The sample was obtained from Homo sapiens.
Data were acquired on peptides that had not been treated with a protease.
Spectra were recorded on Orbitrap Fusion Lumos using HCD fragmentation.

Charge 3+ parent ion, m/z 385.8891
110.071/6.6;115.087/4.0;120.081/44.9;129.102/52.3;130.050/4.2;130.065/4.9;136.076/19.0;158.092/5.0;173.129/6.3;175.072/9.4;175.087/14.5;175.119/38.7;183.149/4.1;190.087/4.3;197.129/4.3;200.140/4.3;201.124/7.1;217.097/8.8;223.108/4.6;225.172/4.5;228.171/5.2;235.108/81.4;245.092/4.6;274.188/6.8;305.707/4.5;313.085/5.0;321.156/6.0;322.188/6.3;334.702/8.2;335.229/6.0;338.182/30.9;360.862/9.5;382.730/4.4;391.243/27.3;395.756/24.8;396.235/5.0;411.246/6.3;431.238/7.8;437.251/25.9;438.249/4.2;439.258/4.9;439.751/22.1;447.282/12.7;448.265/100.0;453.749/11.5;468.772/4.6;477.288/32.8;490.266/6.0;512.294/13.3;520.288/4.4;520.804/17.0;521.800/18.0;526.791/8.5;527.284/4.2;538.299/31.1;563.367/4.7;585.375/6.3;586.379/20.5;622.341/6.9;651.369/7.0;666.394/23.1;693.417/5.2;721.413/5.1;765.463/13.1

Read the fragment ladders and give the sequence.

Precursor m/z = 385.8891, charge = 3+, neutral mass = 1154.645 Da.

y ladder, starting at 19.018 for water plus a proton, read from the C-terminus:
y1 175.119: +156.101 = R
y2 338.182: +163.063 = Y
y3 437.251: +99.069 = V
y4 538.299: +101.048 = T
y5 666.394: +128.095 = K
y6 765.463: +99.069 = V
Subtracting the last y ion from MH+: 390.19 = unidentified residues

Reading, N- to C-terminus: [390.19 Da]VKTVYR (unresolved stretches are given as masses).

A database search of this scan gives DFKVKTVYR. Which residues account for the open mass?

Gap 390.19 -> DFK (390.190)
Peptide mass: 1154.645 Da (calculated).

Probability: 0.99
Ions assigned:
imm(F)	120.081
imm(Y)	136.076
y1-NH3	158.092
y1	175.119
a2	235.108
b2-H2O	245.092
y2-NH3	321.156
y2	338.182
y3	437.251
y7++	447.282
b4	490.266
y4-H2O	520.288
y4	538.299
y5	666.394
y6	765.463